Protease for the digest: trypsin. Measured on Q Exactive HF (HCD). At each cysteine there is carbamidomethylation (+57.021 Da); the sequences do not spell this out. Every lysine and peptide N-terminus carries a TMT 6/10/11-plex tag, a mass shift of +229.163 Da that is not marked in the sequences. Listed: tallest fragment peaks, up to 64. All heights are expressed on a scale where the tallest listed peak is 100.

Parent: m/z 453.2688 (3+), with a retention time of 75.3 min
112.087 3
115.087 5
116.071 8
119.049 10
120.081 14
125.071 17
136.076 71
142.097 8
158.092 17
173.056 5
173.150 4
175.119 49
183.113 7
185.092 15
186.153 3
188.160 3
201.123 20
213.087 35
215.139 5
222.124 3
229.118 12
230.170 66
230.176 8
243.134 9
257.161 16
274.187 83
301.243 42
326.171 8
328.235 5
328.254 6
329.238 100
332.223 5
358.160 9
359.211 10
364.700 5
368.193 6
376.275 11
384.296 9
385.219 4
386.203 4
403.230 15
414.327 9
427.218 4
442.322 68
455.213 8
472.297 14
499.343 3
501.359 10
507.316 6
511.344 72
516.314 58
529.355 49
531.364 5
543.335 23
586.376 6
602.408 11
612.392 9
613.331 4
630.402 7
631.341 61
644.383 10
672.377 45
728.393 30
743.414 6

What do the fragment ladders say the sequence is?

The precursor ion at m/z 453.2688 carries charge 3+, so its neutral mass is 1356.785 Da.

In the y series, reading runs from the C-terminus and begins at water plus a proton (19.018):
y1 175.119: +156.101 = R
y2 274.187: +99.068 = V
y3 403.230: +129.043 = E
y4 516.314: +113.084 = L/I
y5 631.341: +115.027 = D
y6 728.393: +97.052 = P
From the last y ion to the intact peptide (MH+): 629.40 = unidentified residues

Start at 1.007 (a proton) and follow the b series from the N-terminus:
b1 329.238: +328.231 = V with the terminal +229.16
b2 442.322: +113.084 = L/I
b3 529.355: +87.033 = S
b4 630.402: +101.047 = T

Record: peptide VLSTPDLEVR, matched; mass 1356.782 Da, calculated. These steps cannot tell L from I.

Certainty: 99%
Ion assignments: imm R-NH3 = 112.087, y1-NH3+ = 158.092, y1+ = 175.119, internal-LS-H2O = 183.113, internal-PD-CO = 185.092, internal-LS = 201.123, internal-PD = 213.087, internal-LE-CO = 215.139, internal-DL = 229.118, cleaved tag = 230.170, internal-LE = 243.134, y2-NH3+ = 257.161, y2+ = 274.187, a1+ = 301.243, internal-PDL = 326.171, b1+ = 329.238, internal-DLE = 358.160, y6++ = 364.700, y3-H2O+ = 385.219, y3-NH3+ = 386.203, y3+ = 403.230, a2+ = 414.327, internal-TPDL = 427.218, b2+ = 442.322, internal-PDLE = 455.213, a3+ = 501.359, b3-H2O+ = 511.344, y4+ = 516.314, b3+ = 529.355, a4+ = 602.408, b4-H2O+ = 612.392, y5-H2O+ = 613.331, b4+ = 630.402, y5+ = 631.341, y6+ = 728.393